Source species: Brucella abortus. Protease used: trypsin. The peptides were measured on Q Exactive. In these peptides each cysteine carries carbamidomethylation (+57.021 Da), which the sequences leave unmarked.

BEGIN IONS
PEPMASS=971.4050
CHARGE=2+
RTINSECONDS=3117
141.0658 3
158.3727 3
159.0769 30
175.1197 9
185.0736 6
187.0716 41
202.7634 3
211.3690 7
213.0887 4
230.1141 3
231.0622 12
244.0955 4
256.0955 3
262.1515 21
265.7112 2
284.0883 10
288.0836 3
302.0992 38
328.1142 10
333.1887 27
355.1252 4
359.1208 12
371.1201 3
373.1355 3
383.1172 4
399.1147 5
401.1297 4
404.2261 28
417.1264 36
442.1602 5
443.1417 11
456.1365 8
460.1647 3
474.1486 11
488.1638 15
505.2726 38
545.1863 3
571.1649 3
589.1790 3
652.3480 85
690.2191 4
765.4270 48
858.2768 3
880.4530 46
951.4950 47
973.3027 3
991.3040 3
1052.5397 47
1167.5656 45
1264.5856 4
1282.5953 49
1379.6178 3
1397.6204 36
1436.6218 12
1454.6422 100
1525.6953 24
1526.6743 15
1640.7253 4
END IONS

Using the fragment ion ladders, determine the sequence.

Taking the precursor at m/z 971.4050 with its charge of 2+, we get a neutral mass of 1940.795 Da.

y ions: C-terminus first, starting mass water plus a proton (19.018):
y1 175.1197: +156.1019 = R
y2 262.1515: +87.0318 = S
y3 333.1887: +71.0372 = A
y4 404.2261: +71.0374 = A
y5 505.2726: +101.0465 = T
y6 652.3480: +147.0754 = F
y7 765.4270: +113.0790 = L/I
y8 880.4530: +115.0260 = D
y9 951.4950: +71.0420 = A
y10 1052.5397: +101.0447 = T
y11 1167.5656: +115.0259 = D
y12 1282.5953: +115.0297 = D
y13 1397.6204: +115.0251 = D
y14 1454.6422: +57.0218 = G
MH+ minus the last y ion: 487.16 = a stretch of undetermined residues

b ladder (N-terminus first), start = proton (1.007):
b 187.0716: +186.0643 = a gap that may be W, or A + D, or E + G (this step gives no order)
b 302.0992: +115.0276 = D
b 417.1264: +115.0272 = D
b 488.1638: +71.0374 = A
b 545.1863: +57.0225 = G

So far the sequence reads (186.0643 Da)DDAGDDDTADLFTAASR, with masses in place of the unread parts. Mass does not tell L from I, so L stands for either.

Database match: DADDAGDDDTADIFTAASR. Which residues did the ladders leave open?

186.0643 Da is DA, whose residues add up to 186.064.
The peptide's calculated mass is 1940.787 Da.

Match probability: 99%
Peak labels: [(159.08, "a(2)"), (175.12, "y(1)"), (187.07, "b(2)"), (230.11, "internal-AAS"), (231.06, "internal-DD"), (244.10, "internal-DAG"), (262.15, "y(2)"), (284.09, "b(3)-H2O"), (288.08, "internal-GDD"), (302.10, "b(3)"), (333.19, "y(3)"), (359.12, "internal-DDAG"), (373.14, "internal-ADDA"), (399.11, "b(4)-H2O"), (404.23, "y(4)"), (417.13, "b(4)"), (460.16, "a(5)"), (488.16, "b(5)"), (505.27, "y(5)"), (545.19, "b(6)"), (652.35, "y(6)"), (765.43, "y(7)"), (880.45, "y(8)"), (951.50, "y(9)"), (973.30, "b(10)-H2O"), (1052.54, "y(10)"), (1167.57, "y(11)"), (1264.59, "y(12)-H2O"), (1282.60, "y(12)"), (1379.62, "y(13)-H2O"), (1397.62, "y(13)"), (1436.62, "y(14)-H2O"), (1454.64, "y(14)")]